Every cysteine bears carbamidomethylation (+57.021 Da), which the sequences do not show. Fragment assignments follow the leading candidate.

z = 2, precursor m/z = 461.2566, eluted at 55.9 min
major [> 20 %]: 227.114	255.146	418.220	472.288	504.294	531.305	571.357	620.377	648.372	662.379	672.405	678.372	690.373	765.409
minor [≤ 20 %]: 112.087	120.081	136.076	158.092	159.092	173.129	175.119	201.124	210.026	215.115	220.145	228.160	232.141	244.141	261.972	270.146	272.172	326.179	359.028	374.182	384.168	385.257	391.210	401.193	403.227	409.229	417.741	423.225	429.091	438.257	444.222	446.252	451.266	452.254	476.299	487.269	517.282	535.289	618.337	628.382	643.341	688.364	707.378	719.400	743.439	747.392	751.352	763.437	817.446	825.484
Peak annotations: 112.087 Imm-R-NH3; 120.081 Imm-F; 158.092 y1-NH3; 159.092 Imm-W; 175.119 y1; 215.115 y2-NH3; 227.114 b2-NH3; 232.141 y2; 244.141 b2; 374.182 b3-NH3; 391.210 b3; 401.193 y3-NH3; 409.229 y6-NH3²⁺; 417.741 y6²⁺; 418.220 y3; 452.254 p-H2O²⁺; 476.299 a4; 487.269 b4-NH3; 504.294 b4; 531.305 y4; 662.379 a5; 678.372 y5; 690.373 b5; 719.400 a6; 747.392 b6; 817.446 y6-NH3
Hits:
1. SRFLWGR [99%]
Mods: none | Calculated mass: 920.4981 Da | Mass error: +0.6 ppm | Bonds covered: 6 of 6 | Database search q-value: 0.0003 | Protein: Betaine lipid synthase (BTA1, Q6DN05) | Position in protein: 67-73

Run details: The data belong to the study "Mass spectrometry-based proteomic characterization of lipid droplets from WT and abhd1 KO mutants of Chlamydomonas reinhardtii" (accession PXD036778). The sample was sourced from Chlamydomonas reinhardtii. Experimental condition: material: isolated lipid droplets; treatment: nitrogen starvation; genotype: abhd1-1 knockout. The sample was digested using trypsin. The instrument used was Q Exactive HF.